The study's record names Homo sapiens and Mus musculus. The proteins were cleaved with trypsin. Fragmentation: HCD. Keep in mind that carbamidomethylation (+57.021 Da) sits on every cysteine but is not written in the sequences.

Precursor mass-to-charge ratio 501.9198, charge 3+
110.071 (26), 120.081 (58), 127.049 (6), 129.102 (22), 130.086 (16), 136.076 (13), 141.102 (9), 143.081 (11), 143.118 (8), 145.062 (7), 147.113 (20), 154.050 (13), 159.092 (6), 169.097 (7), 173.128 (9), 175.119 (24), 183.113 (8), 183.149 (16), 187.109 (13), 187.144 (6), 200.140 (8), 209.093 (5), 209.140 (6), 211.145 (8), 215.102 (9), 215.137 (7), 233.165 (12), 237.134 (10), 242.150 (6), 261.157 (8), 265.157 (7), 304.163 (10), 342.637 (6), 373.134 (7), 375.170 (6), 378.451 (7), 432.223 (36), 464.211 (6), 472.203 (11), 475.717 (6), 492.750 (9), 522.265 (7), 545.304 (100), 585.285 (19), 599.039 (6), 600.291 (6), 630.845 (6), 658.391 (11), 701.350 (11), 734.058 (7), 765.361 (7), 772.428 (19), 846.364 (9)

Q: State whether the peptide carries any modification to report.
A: Yes, specifically oxidation on M6.

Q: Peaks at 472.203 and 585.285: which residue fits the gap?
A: The step is 113.082; leucine or isoleucine (L/I) has residue mass 113.084 and matches it.

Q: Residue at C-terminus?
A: The residue is arginine (R).

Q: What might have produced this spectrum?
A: VDQEIM[+15.9949]NIIQER (firm, 99%)

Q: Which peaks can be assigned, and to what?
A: 545.30 y(4), 432.22 y(3), 175.12 y(1), 585.29 b(5), 772.43 y(6), 187.11 a(2), 658.39 y(5), 472.20 b(4), 304.16 y(2), 846.36 b(7), 215.10 b(2), 373.13 internal DQE, 375.17 internal IM[+15.9949]N

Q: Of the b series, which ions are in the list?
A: b2, b4, b5 and b7.

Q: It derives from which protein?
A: NADH dehydrogenase [ubiquinone] 1 beta subcomplex subunit 10 (Ndufb10, Q9DCS9, Mus musculus), residues 98 to 109.

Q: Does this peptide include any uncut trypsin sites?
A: No site was missed.

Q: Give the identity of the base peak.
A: m/z 545.304 is due to y(4), that is, the last 4 residues (IQER), charge 1+.